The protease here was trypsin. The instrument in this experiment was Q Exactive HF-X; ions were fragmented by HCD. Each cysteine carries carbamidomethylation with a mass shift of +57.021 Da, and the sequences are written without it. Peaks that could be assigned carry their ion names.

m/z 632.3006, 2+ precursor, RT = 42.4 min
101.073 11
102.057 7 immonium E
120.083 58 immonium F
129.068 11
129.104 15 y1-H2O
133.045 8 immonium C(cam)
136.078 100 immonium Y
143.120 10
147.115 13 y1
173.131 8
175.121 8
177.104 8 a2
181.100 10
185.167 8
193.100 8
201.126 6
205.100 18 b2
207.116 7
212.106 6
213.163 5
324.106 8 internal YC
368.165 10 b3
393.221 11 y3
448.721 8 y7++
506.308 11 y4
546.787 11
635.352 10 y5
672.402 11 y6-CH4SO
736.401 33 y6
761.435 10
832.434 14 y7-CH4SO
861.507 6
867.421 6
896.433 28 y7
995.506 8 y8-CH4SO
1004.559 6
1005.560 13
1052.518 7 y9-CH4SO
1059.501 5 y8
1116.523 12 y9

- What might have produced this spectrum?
  - FGYCTEIM[Oxidation]VK (confident, 99%)

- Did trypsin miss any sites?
  Zero.